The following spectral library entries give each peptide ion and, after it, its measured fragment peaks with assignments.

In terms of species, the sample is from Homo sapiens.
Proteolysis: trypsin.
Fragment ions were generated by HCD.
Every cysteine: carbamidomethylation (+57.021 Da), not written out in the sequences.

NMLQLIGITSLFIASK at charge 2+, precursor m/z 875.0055
112.7291/0.02 120.0813/0.04[imm F] 129.1026/0.12[y1-H2O] 130.2110/0.02 147.1131/0.06[y1] 153.0665/0.03
169.1344/0.02 170.0843/0.02 170.0926/0.24 197.1297/0.03[internal IT-H2O] 215.1403/0.03[internal IT] 218.0964/0.44[a2]
223.1086/0.06 234.1457/0.04[y2] 242.1504/0.31[internal LQ] 246.0912/0.73[b2] 246.1158/0.04 305.1821/0.17[y3]
314.1558/0.04 331.1793/0.06[a3] 339.1683/0.04 341.1666/0.03[b3-H2O] 341.2207/0.04 342.1489/0.14[b3-NH3]
344.1471/0.03 355.2357/0.15[internal LQL] 359.1747/0.69[b3] 373.1888/0.05[internal MLQ] 376.2015/0.04 395.2295/0.04
418.2676/0.16[y4] 470.2101/0.05[b4-NH3] 472.2682/0.03 487.2314/0.35[b4] 506.2183/0.04 541.2632/0.04
544.3129/0.04 563.3328/0.04 565.3322/0.22[y5] 572.3293/0.04 583.2960/0.19[b5-NH3] 600.3180/0.42[b5]
619.3434/0.14 622.4531/0.04 678.4181/0.05[y6] 687.4153/0.05 690.3866/0.04 696.3876/0.06
713.4075/0.05[b6] 732.4257/0.07 765.4515/0.12[y7] 785.4601/0.05 866.4987/0.41[y8] 979.5837/0.14[y9]
1036.6036/1.00[y10] 1086.5801/0.04 1149.6891/0.44[y11] 1150.6990/0.45[y11+i] 1151.6854/0.14 1262.7708/0.33[y12]
1373.8391/0.05 1374.7937/0.05 1390.8351/0.18[y13] 1391.8359/0.19[y13+i]
Assignment confidence: firm, 99%

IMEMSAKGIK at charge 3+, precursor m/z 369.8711
102.0559/0.15[imm E] 104.0538/0.28[imm M] 110.0722/0.25 116.0538/0.07 120.0817/0.87 129.1031/1.00[y1-H2O]
130.0661/0.08 130.0871/0.57[y1-NH3] 136.0765/0.67 147.1136/0.81[y1] 152.0712/0.06 155.1187/0.06
159.0771/0.06 167.0823/0.11 169.1344/0.32 171.1504/0.09 173.1294/0.77 175.0874/0.08
183.1139/0.10 185.0932/0.06 185.1656/0.06 188.0749/0.15 189.1033/0.12 199.1086/0.07
200.1402/0.30 201.1243/0.19 217.1380/0.18[a2] 218.1503/0.07 227.1030/0.11 228.1360/0.08
229.1192/0.12 231.0616/0.07 233.0963/0.33 233.1658/0.09 236.6434/0.08 244.1675/0.11
246.1824/0.28 251.1042/0.12 258.1466/0.06 260.1978/0.13[y2] 261.0915/0.21 295.1714/0.08
302.1969/0.06[y6^2] 317.2194/0.14[y3] 326.1740/0.06 357.2146/0.06 398.2179/0.07 423.2323/0.15[y8-H2O^2]
438.2730/0.07 440.1660/0.08 446.7253/0.06 448.2066/0.12 472.2778/0.12 488.2088/0.06
497.7626/0.08[y9^2] 553.2974/0.11 590.3234/0.07 603.3852/0.21[y6] 664.3349/0.08 682.3447/0.18
734.4277/0.25[y7] 795.4268/0.06 805.4081/0.06 863.4682/0.09[y8]
Assignment confidence: firm, 99%